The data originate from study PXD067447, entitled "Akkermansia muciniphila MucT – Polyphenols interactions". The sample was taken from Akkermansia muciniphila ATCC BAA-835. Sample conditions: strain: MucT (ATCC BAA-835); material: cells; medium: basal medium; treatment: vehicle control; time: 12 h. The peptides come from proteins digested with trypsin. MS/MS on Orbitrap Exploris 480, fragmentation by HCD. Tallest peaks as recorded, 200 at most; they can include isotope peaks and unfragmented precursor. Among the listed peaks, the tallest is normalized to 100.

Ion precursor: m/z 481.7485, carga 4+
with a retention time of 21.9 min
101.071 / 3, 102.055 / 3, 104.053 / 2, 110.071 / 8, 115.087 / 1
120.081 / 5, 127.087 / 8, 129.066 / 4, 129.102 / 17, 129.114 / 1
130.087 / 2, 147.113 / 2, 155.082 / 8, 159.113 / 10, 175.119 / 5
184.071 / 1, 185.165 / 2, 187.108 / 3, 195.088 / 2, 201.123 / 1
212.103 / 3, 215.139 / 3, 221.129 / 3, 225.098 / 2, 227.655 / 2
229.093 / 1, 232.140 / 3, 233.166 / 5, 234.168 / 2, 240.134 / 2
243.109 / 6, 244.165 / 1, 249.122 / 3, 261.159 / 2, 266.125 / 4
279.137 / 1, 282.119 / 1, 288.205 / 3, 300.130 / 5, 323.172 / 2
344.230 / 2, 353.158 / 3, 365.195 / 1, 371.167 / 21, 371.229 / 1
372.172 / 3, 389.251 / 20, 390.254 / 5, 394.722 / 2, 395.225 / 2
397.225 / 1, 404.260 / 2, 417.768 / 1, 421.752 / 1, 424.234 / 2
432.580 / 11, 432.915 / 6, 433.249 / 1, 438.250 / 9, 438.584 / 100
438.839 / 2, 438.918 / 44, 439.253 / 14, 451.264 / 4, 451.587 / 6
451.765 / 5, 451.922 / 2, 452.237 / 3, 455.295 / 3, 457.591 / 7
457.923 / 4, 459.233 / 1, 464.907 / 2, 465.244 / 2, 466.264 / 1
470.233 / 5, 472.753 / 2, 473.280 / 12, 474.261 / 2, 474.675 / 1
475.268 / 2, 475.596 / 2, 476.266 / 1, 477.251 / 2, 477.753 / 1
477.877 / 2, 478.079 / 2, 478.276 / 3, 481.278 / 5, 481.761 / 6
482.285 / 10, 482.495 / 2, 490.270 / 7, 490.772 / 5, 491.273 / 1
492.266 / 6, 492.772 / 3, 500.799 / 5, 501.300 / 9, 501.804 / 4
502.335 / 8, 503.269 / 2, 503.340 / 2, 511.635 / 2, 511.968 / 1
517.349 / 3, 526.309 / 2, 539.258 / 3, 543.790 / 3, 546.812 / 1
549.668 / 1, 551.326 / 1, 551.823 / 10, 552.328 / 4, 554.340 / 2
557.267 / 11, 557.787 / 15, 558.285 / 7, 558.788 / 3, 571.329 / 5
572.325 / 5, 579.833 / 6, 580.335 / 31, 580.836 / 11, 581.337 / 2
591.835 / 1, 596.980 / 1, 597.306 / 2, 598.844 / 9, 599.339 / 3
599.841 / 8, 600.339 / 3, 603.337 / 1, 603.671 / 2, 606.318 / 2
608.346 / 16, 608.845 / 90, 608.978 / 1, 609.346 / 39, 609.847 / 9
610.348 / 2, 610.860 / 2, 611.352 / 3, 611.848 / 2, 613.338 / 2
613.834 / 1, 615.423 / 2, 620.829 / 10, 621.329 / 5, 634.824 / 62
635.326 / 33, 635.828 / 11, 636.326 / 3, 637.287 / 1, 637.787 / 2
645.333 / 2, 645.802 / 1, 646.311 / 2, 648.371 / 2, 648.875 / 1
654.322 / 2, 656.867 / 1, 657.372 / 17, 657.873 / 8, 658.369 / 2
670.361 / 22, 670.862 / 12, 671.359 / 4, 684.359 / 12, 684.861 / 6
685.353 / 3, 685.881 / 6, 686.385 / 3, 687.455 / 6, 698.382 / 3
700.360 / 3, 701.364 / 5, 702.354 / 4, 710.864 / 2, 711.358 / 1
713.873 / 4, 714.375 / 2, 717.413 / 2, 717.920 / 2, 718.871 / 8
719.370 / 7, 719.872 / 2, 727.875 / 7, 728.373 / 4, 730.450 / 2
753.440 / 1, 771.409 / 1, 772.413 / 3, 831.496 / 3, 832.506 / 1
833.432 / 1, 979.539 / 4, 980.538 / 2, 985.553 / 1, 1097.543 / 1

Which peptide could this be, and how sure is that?
IRAELDREMPGVSVAGHS
Conf.: very strong
Other candidates: none close

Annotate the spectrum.
y_2: 243.109
y_3: 300.130
y_4: 371.167
y_5: 470.233
y_6: 557.267
y_6(2+): 279.137
b_6: 698.382
b_8(2+): 492.266
b_9(2+): 557.787
b_10(2+): 606.318
b_11(2+): 634.824
b_12(2+): 684.359
b_13(2+): 727.875
y_2-H2O: 225.098
y_3-H2O: 282.119
y_4-H2O: 353.158
y_6-H2O: 539.258
b_2-NH3(2+): 127.087
b_9-NH3: 1097.543
b_10-H2O(2+): 597.306
b_13-H2O(2+): 718.871
int(AGH): 266.125
int(VAGH): 365.195
imm E: 102.055
imm M: 104.053
imm H: 110.071
imm R: 129.114
y_4 iso1: 372.172
b_8(2+) iso1: 492.772
b_9(2+) iso1: 558.285
b_9(2+) iso2: 558.788
b_11(2+) iso1: 635.326
b_11(2+) iso2: 635.828
b_11(2+) iso3: 636.326
b_12(2+) iso1: 684.861
b_13-H2O(2+) iso1: 719.370
b_13-H2O(2+) iso2: 719.872
b_13(2+) iso1: 728.373
Likely interfering peptide: NNEKSKDFKTDILTIR, 4+, precursor 481.27. Ions: y_1 175.119, b_2 229.093, y_2 288.205, y_3 389.251, y_4 502.335, y_5 615.423, y_6 730.450, y_7 831.496